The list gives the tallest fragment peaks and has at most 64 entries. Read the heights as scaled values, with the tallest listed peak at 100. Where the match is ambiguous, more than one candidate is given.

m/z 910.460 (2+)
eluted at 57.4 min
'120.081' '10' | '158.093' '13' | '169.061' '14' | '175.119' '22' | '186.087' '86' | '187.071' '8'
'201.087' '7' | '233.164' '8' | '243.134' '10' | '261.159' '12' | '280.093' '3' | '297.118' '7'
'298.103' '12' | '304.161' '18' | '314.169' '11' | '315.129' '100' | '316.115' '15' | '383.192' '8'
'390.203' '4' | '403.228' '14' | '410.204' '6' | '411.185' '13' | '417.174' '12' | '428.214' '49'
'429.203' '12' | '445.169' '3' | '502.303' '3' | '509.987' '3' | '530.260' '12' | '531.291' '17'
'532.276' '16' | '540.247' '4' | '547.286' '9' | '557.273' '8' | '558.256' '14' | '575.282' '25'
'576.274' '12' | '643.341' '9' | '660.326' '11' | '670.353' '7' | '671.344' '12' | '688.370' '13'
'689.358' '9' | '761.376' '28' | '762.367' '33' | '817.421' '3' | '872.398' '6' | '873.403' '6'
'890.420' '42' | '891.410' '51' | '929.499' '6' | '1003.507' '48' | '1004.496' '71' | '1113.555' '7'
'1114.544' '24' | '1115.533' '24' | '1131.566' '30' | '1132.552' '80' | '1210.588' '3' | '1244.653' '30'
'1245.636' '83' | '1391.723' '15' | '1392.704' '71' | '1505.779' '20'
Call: NAELFLQ(deam)LETEQVER
Posterior probability: 95%
Next best: none found
Modified residues: deamidation on Q7 | Chemical formula: C79H126N20O29 | Monoisotopic mass: 1818.9000 Da | Share of listed intensity explained: 72% | Observed mass: 1818.905 Da
Identified fragments:
m/z 120.081: immonium F
m/z 158.093: a2
m/z 169.061: b2-NH3
m/z 175.119: y1
m/z 186.087: b2
m/z 201.087: int. AE
m/z 233.164: int. LF-CO
m/z 243.134: int. EL
m/z 261.159: int. LF
m/z 297.118: b3-H2O
m/z 298.103: b3-NH3
m/z 304.161: y2
m/z 314.169: int. AEL
m/z 315.129: b3
m/z 390.203: int. ELF
m/z 403.228: y3
m/z 410.204: b4-H2O
m/z 411.185: b4-NH3
m/z 428.214: b4
m/z 531.291: y4
m/z 547.286: a5
m/z 557.273: b5-H2O
m/z 558.256: b5-NH3
m/z 575.282: b5
m/z 660.326: y5
m/z 670.353: b6-H2O
m/z 671.344: b6-NH3
m/z 688.370: b6
m/z 761.376: y6
m/z 817.421: b7
m/z 872.398: y7-H2O
m/z 873.403: y7-NH3
m/z 890.420: y7
m/z 1003.507: y8
m/z 1114.544: y9-H2O
m/z 1115.533: y9-NH3
m/z 1132.552: y9
m/z 1245.636: y10
m/z 1392.704: y11
m/z 1505.779: y12

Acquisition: Taxon: Homo sapiens. Cleaved with trypsin. Tandem mass spectra were obtained by HCD.